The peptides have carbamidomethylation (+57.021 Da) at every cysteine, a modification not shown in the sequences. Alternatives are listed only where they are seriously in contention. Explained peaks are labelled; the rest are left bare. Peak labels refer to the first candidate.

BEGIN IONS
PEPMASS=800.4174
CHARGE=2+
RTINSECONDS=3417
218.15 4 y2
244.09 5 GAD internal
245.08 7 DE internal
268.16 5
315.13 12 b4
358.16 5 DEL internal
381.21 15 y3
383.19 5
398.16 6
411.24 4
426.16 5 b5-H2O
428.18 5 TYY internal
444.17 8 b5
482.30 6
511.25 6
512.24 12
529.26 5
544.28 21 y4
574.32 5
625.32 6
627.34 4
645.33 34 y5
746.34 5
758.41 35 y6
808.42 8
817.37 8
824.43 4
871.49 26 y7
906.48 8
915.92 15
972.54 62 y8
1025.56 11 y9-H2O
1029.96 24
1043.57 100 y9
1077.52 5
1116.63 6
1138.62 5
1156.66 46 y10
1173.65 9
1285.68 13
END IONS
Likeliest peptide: AGADELATLLTYYAK (confidence 99%)
Mods: none; Explained intensity: 70%; Backbone bonds with an ion: 10 of 14; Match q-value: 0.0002; Protein match: Uncharacterized protein (PPAR00522_LOCUS3193, A0A7S0UQX3); Position in protein: 214-228; Measured neutral mass: 1598.820 Da

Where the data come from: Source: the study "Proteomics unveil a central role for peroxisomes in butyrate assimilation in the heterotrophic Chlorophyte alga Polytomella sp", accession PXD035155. The analysed material came from Polytomella sp. SAG 198.80. Sample conditions: strain: SAG 198.80; material: cells; medium: HBP medium with butyrate (1 gC/L); time: exponential growth phase. Enzyme used for proteolysis: trypsin. Spectra from Q Exactive HF.